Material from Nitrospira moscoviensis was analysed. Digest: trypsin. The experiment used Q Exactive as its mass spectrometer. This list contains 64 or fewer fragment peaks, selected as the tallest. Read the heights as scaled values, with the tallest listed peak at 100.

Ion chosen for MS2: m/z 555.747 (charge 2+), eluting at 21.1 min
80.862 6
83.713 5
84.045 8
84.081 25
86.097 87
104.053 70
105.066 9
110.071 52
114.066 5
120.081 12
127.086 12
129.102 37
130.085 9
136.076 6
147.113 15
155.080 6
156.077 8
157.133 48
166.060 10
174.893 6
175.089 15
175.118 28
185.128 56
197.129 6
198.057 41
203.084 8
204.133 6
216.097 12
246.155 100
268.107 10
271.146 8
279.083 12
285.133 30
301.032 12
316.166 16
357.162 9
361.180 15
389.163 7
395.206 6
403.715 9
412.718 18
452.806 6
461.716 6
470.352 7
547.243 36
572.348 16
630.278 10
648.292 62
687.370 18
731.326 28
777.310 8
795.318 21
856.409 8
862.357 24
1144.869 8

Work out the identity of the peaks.
y1 175.118
y2 246.155
y3 361.180
y5 547.243
y6 648.292
y7 795.318
b2 185.128
b3 316.166
y6-H2O 630.278
y7-CH4SO 731.326
y7-H2O 777.310
y7-H2O^2+ 389.163
a2 157.133
internal AM-CO 175.089
internal AM 203.084
internal MM[Oxidation] 279.083
immonium E-H2O 84.045
immonium L/I 86.097
immonium M 104.053

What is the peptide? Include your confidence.
- LAMM[Oxidation]TGEDAR - very strong, 99%

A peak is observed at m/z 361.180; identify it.
It is y3 at m/z 361.180: the last 3 residues (DAR), charge 1+.

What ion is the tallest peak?
At m/z 246.155: y2, corresponding to the last 2 residues (AR), charge 1+.

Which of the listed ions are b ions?
b2 and b3.

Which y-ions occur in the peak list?
y1, y2, y3, y5, y6 and y7.